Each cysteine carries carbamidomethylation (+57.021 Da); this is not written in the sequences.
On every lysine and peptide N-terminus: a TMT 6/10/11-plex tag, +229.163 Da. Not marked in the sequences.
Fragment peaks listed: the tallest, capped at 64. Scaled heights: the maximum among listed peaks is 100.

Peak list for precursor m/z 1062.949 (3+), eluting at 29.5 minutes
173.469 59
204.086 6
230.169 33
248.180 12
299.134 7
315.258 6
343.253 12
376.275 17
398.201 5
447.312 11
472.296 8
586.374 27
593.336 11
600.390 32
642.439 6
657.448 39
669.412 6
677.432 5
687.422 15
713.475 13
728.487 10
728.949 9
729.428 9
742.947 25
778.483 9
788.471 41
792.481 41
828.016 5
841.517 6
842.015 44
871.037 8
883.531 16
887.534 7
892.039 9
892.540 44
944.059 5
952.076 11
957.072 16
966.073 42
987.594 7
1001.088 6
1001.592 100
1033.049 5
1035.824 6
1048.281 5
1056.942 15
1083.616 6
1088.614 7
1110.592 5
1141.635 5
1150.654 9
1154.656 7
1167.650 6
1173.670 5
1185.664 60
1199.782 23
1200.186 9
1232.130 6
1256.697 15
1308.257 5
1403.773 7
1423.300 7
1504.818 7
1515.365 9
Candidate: IETGVLKPGMVVTFAPSNVTTE[-18.0106]VK (85%)
Modifications: dehydration on E22 | Residues whose order the peaks leave open: T3-V5, L6-K7, P8-G9, S17-N18, E22-V23
Peaks accounted for: 230.169 (cleaved tag); 299.134 (int PSN); 315.258 (a1); 343.253 (b1); 376.275 (y1); 398.201 (int PSNV); 472.296 (b2); 586.374 (y3); 593.336 (y9(2+)); 600.390 (b7(2+)); 669.412 (y4-H2O); 677.432 (b9(2+)); 687.422 (y4); 729.428 (b5); 742.947 (b10(2+)); 788.471 (y5); 792.481 (b11(2+)); 842.015 (b12(2+)); 883.531 (b13-H2O(2+)); 887.534 (y6); 892.540 (b13(2+)); 957.072 (b14-H2O(2+)); 966.073 (b14(2+)); 1056.942 (parent-H2O(3+)); 1088.614 (y8); 1150.654 (b18(2+)); 1167.650 (y9-H2O); 1185.664 (y9); 1199.782 (b7); 1200.186 (b19(2+)); 1256.697 (y10); 1403.773 (y11); 1504.818 (y12)

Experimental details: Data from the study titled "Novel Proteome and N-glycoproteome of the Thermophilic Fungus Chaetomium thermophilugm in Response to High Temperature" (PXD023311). Organism(s): Thermochaetoides thermophila. Experimental condition: strain: CGMCC 3.17990; material: mycelium; medium: CCM medium; time: 3 days growth; temperature: 30, 50 and 55 °C mixed in one TMT set; fraction: 10. The protease used was trypsin. The fragmentation method was HCD, and the measurements were made on Q Exactive Plus.